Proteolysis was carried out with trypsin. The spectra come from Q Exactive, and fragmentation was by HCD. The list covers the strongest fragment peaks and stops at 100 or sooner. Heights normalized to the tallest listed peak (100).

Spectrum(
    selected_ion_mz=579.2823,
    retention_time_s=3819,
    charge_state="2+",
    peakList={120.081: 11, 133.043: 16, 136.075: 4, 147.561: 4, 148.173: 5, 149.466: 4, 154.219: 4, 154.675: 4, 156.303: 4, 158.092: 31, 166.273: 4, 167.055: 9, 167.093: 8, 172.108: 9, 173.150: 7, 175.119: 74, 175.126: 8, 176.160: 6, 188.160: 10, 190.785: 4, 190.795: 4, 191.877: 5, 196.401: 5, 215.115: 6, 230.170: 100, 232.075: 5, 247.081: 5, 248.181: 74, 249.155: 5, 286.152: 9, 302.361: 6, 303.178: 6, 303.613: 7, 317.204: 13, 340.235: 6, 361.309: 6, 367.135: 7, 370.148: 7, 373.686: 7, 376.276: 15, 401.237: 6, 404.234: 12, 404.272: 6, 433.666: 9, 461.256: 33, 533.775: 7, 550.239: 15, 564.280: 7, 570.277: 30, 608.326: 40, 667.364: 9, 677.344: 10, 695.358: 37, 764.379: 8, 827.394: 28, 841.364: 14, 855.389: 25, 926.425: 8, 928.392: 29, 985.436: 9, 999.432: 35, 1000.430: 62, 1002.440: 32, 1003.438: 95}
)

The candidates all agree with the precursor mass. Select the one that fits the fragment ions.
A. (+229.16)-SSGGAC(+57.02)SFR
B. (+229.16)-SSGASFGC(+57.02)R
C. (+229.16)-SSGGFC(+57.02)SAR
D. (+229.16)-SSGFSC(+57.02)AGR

D.

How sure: 99%
Explained peaks: 175.119 y1, 303.178 y3, 550.239 y5, 841.364 y8, 317.204 b1, 404.234 b2, 461.256 b3, 608.326 b4, 695.358 b5, 855.389 b6, 926.425 b7, 158.092 y1-NH3, 215.115 y2-NH3, 286.152 y3-NH3, 677.344 b5-H2O, 667.364 a5, 827.394 a6, 570.277 p-H2O++, 120.081 imm(F), 133.043 imm(C(cam)), 230.170 tag ion